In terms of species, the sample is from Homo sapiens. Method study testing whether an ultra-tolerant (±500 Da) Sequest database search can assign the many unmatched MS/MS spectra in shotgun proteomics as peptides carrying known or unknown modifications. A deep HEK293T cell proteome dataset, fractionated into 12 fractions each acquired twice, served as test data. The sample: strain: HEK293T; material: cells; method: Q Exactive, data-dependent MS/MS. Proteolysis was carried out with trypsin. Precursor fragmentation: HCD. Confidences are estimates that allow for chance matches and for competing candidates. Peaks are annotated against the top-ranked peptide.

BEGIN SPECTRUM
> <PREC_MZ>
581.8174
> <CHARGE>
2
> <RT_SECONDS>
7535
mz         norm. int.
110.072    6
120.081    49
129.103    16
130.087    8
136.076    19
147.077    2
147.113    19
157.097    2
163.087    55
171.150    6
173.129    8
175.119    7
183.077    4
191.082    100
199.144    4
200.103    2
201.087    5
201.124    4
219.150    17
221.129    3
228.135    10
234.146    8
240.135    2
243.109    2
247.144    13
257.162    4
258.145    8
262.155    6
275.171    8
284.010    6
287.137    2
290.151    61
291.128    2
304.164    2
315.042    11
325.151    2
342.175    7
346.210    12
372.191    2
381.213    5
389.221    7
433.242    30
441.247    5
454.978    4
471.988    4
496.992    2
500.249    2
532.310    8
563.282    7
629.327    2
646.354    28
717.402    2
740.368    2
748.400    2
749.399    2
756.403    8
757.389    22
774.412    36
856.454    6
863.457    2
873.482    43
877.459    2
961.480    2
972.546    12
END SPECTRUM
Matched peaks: {"147.113": "y1", "275.171": "y2", "346.210": "y3", "433.242": "y4", "532.310": "y5", "646.354": "y6", "774.412": "y7", "873.482": "y8", "972.546": "y9", "191.082": "b1", "290.151": "b2", "389.221": "b3", "129.103": "y1-H2O", "130.087": "y1-NH3", "257.162": "y2-H2O", "258.145": "y2-NH3", "629.327": "y6-NH3", "756.403": "y7-H2O", "757.389": "y7-NH3", "856.454": "y8-NH3", "500.249": "b4-NH3", "163.087": "a1", "262.155": "a2", "171.150": "int. VV-CO", "199.144": "int. VV", "200.103": "int. AQ", "228.135": "int. VQ", "243.109": "int. QN", "287.137": "int. SAQ", "342.175": "int. VQN", "372.191": "int. NVSA", "441.247": "int. VVQN", "120.081": "imm(F)"}
Best candidate: (+43.01)-FVVQNVSAQK (prob. 0.99)
Mods: carbamylation on the N-terminus
Chemical formula: C51H83N15O16
Backbone bonds with an ion: 9 of 9
Protein match: Heat shock protein 105 kDa (HSPH1, Q92598)
Position in protein: 462-471